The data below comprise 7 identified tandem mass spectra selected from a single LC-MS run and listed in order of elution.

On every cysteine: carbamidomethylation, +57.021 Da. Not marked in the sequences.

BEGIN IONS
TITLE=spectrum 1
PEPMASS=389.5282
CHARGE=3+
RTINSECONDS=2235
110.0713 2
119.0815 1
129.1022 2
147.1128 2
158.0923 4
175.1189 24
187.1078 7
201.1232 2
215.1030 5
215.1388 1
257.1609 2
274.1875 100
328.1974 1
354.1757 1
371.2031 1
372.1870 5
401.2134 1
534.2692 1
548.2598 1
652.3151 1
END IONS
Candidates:
1. TQWVNHPER 0.90
Mass error: -0.1 ppm
Explained intensity: 20%
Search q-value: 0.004
Annotated peaks: 175.1189 (y1), 401.2134 (y3), 652.3151 (y5), 158.0923 (y1-NH3), 110.0713 (imm(H))

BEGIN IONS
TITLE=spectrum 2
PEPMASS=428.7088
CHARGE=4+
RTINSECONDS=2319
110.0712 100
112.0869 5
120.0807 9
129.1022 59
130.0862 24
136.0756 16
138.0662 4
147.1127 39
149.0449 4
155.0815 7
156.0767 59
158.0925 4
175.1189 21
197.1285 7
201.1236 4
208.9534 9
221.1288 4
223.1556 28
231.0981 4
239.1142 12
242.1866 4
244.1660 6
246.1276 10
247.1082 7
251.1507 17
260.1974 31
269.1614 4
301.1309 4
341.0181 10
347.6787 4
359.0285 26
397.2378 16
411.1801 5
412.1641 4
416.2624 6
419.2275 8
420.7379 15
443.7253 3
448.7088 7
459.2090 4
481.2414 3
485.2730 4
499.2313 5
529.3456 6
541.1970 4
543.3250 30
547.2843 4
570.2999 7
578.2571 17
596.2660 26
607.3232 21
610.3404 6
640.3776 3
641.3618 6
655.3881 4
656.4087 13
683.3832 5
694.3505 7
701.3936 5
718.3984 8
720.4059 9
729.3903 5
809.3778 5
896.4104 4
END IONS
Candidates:
1. KQIDETTSDFDREK 0.90
Mass error: +0.0 ppm
Explained intensity: 21%
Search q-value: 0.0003
Annotated peaks: 147.1127 (y1), 547.2843 (y4), 694.3505 (y5), 347.6787 (y5++), 809.3778 (y6), 896.4104 (y7), 448.7088 (y7++), 499.2313 (y8++), 485.2730 (b4), 129.1022 (y1-H2O), 130.0862 (y1-NH3), 120.0807 (b2-H2O++), 112.0869 (imm(R-NH3))

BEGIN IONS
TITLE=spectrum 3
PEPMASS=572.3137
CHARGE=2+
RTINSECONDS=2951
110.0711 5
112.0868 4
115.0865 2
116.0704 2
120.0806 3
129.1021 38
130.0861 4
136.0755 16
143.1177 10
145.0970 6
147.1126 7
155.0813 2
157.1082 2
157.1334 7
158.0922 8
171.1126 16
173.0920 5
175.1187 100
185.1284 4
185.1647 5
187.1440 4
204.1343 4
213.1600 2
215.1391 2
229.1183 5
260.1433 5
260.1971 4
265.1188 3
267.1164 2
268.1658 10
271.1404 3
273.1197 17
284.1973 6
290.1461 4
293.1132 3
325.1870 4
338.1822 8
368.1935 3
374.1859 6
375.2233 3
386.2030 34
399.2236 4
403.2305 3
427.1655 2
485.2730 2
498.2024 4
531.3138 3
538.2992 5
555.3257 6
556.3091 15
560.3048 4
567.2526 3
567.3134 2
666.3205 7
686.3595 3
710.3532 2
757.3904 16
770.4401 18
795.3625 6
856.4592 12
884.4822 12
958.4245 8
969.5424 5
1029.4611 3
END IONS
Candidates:
1. MKNPLNLEGK 0.90
Mass error: +0.9 ppm
Explained intensity: 19%
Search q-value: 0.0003
Annotated peaks: 147.1126 (y1), 204.1343 (y2), 560.3048 (y5), 770.4401 (y7), 884.4822 (y8), 260.1433 (b2), 374.1859 (b3), 129.1021 (y1-H2O), 130.0861 (y1-NH3)
Probably co-isolated: LAYEVNDYR [z=2] - 175.1187 (y1), 185.1284 (b2), 338.1822 (y2), 567.2526 (y4), 666.3205 (y5), 795.3625 (y6), 958.4245 (y7), 1029.4611 (y8)

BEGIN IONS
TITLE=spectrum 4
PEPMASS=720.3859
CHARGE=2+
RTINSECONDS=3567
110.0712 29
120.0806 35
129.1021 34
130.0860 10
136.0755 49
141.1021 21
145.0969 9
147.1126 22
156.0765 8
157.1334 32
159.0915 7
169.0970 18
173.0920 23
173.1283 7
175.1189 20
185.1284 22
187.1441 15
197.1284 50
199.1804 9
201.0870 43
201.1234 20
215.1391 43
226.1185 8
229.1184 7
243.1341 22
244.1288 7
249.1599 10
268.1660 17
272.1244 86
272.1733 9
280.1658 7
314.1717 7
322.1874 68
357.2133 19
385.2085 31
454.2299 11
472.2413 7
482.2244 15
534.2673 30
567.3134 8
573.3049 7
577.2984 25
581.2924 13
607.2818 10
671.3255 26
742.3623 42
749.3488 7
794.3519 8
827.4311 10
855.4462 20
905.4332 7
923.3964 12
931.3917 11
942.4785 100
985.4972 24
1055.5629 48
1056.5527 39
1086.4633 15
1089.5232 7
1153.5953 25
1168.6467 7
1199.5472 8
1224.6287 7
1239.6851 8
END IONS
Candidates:
1. AEALISIAHPDFR 0.99
Mass error: +0.3 ppm
Explained intensity: 53%
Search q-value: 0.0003
Annotated peaks: 175.1189 (y1), 322.1874 (y2), 534.2673 (y4), 671.3255 (y5), 742.3623 (y6), 855.4462 (y7), 942.4785 (y8), 1055.5629 (y9), 1168.6467 (y10), 1239.6851 (y11), 201.0870 (b2), 272.1244 (b3), 385.2085 (b4), 567.3134 (b6-H2O), 173.0920 (a2), 244.1288 (a3), 357.2133 (a4), 157.1334 (int. AL-CO), 173.1283 (int. IS-CO), 185.1284 (int. AL), 201.1234 (int. IS), 314.1717 (int. EAL), 110.0712 (imm(H)), 120.0806 (imm(F))

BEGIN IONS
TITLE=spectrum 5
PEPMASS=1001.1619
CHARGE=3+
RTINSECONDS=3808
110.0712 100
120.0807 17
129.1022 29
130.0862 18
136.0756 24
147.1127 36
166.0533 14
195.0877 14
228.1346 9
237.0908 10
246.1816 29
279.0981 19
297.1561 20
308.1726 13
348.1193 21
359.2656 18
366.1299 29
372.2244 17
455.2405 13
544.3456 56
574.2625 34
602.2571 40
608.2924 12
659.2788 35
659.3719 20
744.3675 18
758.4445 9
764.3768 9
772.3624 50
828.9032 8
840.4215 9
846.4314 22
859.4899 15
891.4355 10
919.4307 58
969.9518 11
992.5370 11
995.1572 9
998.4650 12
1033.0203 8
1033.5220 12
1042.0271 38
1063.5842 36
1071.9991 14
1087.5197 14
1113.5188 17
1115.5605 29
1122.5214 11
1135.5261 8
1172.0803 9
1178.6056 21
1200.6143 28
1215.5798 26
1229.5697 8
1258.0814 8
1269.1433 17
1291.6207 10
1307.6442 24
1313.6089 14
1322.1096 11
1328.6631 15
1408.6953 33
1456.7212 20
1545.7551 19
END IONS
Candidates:
1. YDSVHGIFPAQIQHTEDGFTVDGQLVK 0.99
Mass error: +0.7 ppm
Explained intensity: 90%
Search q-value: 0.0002
Annotated peaks: 147.1127 (y1), 246.1816 (y2), 359.2656 (y3), 544.3456 (y5), 659.3719 (y6), 758.4445 (y7), 859.4899 (y8), 1063.5842 (y10), 1178.6056 (y11), 1307.6442 (y12), 1408.6953 (y13), 1545.7551 (y14), 1042.0271 (y19++), 1115.5605 (y20++), 1200.6143 (y22++), 1269.1433 (y23++), 279.0981 (b2), 366.1299 (b3), 602.2571 (b5), 659.2788 (b6), 772.3624 (b7), 919.4307 (b8), 1087.5197 (b10), 1215.5798 (b11), 608.2924 (b11++), 1328.6631 (b12), 1456.7212 (b13), 969.9518 (b17++), 998.4650 (b18++), 1071.9991 (b19++), 1122.5214 (b20++), 1229.5697 (b22++), 1258.0814 (b23++), 1322.1096 (b24++), 129.1022 (y1-H2O), 130.0862 (y1-NH3), 764.3768 (y14-H2O++), 828.9032 (y15-NH3++), 1033.0203 (y19-H2O++), 1033.5220 (y19-NH3++), 348.1193 (b3-H2O), 1113.5188 (b20-H2O++), 574.2625 (a5), 744.3675 (a7), 891.4355 (a8), 995.1572 (precursor-H2O+++), 195.0877 (int. HG), 297.1561 (int. PAQ), 308.1726 (int. HGI), 455.2405 (int. HGIF), 110.0712 (imm(H)), 120.0807 (imm(F)), 136.0756 (imm(Y))

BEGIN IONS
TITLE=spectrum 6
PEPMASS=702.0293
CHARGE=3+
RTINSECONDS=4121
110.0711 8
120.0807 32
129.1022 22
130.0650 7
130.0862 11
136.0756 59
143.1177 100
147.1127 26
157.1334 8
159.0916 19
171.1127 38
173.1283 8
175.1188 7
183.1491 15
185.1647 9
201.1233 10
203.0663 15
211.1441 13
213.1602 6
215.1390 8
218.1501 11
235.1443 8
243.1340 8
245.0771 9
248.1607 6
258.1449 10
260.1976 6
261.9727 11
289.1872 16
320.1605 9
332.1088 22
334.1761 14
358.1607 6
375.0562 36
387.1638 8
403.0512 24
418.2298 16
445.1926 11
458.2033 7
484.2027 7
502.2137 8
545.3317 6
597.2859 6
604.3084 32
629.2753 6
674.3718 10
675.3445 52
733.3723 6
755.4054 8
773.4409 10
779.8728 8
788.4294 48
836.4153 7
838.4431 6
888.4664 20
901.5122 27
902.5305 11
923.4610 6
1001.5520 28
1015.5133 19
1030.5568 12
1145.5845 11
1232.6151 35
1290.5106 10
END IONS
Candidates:
1. IGYVLADEDIIM(ox)HLEQTK 0.90
Mass error: +4.9 ppm
Explained intensity: 31%
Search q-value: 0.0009
Annotated peaks: 147.1127 (y1), 248.1607 (y2), 755.4054 (y6), 779.8728 (y13++), 836.4153 (y14++), 171.1127 (b2), 334.1761 (b3), 129.1022 (y1-H2O), 130.0862 (y1-NH3), 838.4431 (y7-CH4SO), 143.1177 (a2), 320.1605 (int. GYV), 358.1607 (int. EDI), 110.0711 (imm(H)), 136.0756 (imm(Y))

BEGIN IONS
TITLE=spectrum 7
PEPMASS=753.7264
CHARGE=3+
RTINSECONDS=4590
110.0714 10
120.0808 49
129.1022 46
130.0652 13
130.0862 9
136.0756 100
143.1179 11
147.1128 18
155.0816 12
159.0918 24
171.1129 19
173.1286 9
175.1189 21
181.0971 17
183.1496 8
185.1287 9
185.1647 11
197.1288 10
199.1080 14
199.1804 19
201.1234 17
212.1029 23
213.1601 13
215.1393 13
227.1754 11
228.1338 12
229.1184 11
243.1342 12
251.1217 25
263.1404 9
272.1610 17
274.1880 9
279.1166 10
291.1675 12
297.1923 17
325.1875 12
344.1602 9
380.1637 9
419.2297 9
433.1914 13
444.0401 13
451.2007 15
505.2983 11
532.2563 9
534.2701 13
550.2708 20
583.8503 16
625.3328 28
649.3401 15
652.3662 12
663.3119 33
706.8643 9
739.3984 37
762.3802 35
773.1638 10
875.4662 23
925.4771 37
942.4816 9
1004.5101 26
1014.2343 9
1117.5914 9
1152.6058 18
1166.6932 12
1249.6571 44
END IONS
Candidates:
1. MFTAVVPTYPGGLWSFTLGSK 0.90
Mass error: +5.7 ppm
Explained intensity: 65%
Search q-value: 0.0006
Annotated peaks: 147.1128 (y1), 291.1675 (y3), 505.2983 (y5), 652.3662 (y6), 739.3984 (y7), 925.4771 (y8), 1152.6058 (y11), 1249.6571 (y12), 625.3328 (y12++), 706.8643 (y13++), 279.1166 (b2), 380.1637 (b3), 451.2007 (b4), 550.2708 (b5), 649.3401 (b6), 129.1022 (y1-H2O), 130.0862 (y1-NH3), 433.1914 (b4-H2O), 532.2563 (b5-H2O), 251.1217 (a2), 143.1179 (int. AV-CO), 155.0816 (int. PG), 171.1129 (int. AV), 181.0971 (int. PT-H2O), 197.1288 (int. VP), 199.1080 (int. PT), 212.1029 (int. PGG), 215.1393 (int. TL), 228.1338 (int. GGL), 272.1610 (int. TAV), 325.1875 (int. PGGL), 419.2297 (int. FTAV), 534.2701 (int. LWSF), 120.0808 (imm(F)), 136.0756 (imm(Y)), 159.0918 (imm(W))

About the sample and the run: Proteins were proteolysed with trypsin. The peptide ions were fragmented by HCD; the mass spectrometer was Orbitrap Exploris 480.